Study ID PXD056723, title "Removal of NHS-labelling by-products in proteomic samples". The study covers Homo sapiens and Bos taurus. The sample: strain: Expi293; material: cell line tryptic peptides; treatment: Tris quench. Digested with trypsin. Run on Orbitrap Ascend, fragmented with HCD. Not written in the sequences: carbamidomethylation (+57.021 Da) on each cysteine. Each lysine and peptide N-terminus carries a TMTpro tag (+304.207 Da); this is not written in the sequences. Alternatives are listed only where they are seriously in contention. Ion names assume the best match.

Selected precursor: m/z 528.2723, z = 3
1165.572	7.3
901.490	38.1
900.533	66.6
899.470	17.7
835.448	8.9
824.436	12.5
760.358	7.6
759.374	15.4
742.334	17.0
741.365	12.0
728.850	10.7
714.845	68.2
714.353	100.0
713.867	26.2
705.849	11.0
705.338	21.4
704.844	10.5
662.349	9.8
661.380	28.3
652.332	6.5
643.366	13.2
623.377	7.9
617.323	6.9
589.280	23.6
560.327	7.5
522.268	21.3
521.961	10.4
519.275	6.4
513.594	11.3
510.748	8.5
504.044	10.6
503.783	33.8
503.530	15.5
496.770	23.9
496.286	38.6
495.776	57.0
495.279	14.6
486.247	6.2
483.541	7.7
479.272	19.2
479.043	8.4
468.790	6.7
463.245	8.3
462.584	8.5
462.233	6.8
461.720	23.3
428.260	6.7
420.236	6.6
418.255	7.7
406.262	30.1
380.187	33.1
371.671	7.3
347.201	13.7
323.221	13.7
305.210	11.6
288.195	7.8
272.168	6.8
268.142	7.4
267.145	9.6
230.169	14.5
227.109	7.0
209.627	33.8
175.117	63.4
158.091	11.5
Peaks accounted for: y1-NH3 = 158.091, y1 = 175.117, y3++ = 209.627, y4++ = 267.145, cleaved tag = 305.210, y6-NH3++ = 371.671, y6++ = 380.187, b1 = 406.262, y3 = 418.255, y7++ = 461.720, precursor-H2O+++ = 522.268, b3 = 560.327, y10++ = 589.280, b4-H2O = 643.366, b4 = 661.380, b10++ = 704.844, y6-H2O = 741.365, y6-NH3 = 742.334, y6 = 759.374, b5 = 824.436, b8 = 1165.572
Candidates, best first:
#1 TPGTYPEDSRR | very high
Modifications: only the fixed ones | Formula: C61[13C]7H108N18[15N]2O23 | Monoisotopic mass: 1581.8072 Da | Precursor mass error: -7.6 ppm | Share of listed intensity explained: 34% | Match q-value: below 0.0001 | Neutral mass: 1581.795 Da | Order taken from the database: P2-G3, P6-E7, S9-R10